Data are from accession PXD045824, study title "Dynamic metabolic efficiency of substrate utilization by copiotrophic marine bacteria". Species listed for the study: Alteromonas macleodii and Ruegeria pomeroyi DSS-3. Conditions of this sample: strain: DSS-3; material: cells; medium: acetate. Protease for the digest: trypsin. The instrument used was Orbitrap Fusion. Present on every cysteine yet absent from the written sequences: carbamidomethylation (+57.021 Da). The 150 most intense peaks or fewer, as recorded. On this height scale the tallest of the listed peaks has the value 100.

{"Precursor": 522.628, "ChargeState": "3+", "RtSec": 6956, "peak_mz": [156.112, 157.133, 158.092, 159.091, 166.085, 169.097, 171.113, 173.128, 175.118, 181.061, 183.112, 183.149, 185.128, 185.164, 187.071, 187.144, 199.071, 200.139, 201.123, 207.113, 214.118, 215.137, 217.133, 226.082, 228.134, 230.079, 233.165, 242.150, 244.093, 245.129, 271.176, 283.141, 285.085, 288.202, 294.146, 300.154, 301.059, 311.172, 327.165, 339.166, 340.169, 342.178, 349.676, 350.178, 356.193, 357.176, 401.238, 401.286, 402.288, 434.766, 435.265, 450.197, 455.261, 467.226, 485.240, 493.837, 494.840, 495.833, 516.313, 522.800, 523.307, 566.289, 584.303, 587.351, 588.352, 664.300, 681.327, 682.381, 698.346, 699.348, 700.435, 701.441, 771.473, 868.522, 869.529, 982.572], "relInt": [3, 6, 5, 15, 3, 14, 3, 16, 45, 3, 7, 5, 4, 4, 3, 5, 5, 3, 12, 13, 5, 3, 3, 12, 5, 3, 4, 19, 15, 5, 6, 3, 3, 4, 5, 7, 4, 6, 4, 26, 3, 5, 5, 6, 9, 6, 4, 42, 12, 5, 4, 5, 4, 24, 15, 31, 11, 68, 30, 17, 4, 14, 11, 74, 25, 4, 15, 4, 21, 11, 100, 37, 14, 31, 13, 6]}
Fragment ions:
AL-CO internal 157.133
y1-NH3 158.092
PA internal 169.097
y1 175.118
AL internal 185.128
AD internal 187.071
NL-CO internal 200.139
VN internal 214.118
b2-H2O 226.082
NL internal 228.134
LQ internal 242.150
b2 244.093
y2-NH3 271.176
NPA internal 283.141
y2 288.202
LAD internal 300.154
VNP internal 311.172
b3-H2O 339.166
b3-H2O 13C 340.169
QVN internal 342.178
NLQ internal 356.193
b3 357.176
y3 401.286
y3 13C 402.288
y8^2 434.766
y8^2 13C 435.265
NLQV internal 455.261
b4-H2O 467.226
b4 485.240
y4 516.313
b5-H2O 566.289
b5 584.303
y5 587.351
y5 13C 588.352
b6 698.346
b6 13C 699.348
y6 700.435
y6 13C 701.441
y7 771.473
y8 868.522
y8 13C 869.529
y9 982.572
Match: ENLQVNPALADLLR (confidence 99%)
Calculated mass: 1564.8573 Da | Intensity explained: 70% | Bond coverage: 12 of 13 | Stretches of unproven order: E1-N2